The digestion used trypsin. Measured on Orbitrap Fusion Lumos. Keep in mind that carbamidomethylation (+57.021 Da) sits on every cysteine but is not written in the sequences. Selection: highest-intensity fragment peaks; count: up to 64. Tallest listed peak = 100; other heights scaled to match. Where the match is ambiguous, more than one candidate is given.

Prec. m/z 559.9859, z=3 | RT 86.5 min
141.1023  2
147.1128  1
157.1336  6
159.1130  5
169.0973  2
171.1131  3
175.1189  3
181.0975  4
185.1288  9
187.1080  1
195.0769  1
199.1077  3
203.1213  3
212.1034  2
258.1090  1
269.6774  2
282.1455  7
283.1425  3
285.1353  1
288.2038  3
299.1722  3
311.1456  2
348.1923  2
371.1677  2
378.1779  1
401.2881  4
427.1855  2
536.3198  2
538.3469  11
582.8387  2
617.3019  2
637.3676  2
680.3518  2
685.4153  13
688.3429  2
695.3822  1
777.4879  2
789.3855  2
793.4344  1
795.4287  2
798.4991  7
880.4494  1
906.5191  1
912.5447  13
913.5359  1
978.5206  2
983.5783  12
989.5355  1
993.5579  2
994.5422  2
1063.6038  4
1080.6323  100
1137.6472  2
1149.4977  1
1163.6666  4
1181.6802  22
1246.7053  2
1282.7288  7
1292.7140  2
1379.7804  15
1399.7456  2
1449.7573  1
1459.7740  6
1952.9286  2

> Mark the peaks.
y1 +R = 175.1189, y2 +L = 288.2038, y3 +I = 401.2881, y4 +H = 538.3469, y4(2+) = 269.6774, y5 +F = 685.4153, y6 +L = 798.4991, y7 +N = 912.5447, y8 +A = 983.5783, y9 +P = 1080.6323, y10 +T = 1181.6802, y11 +T = 1282.7288, y12 +P = 1379.7804, b2 +IA = 185.1288, b3 +N = 299.1722, b9 = 880.4494, y9-17 = 1063.6038, y10-18 = 1163.6666, b3-17 = 282.1455, a2 = 157.1336, internal-PA-28 = 141.1023, internal-PA = 169.0973, internal-PT-28 = 171.1131, internal-PT-18 = 181.0975, internal-PT = 199.1077, internal-NP = 212.1034, internal-ANP = 283.1425, internal-FH = 285.1353, internal-PANLFH = 680.3518

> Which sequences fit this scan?
IANPTTPANLFHILR, probability 0.99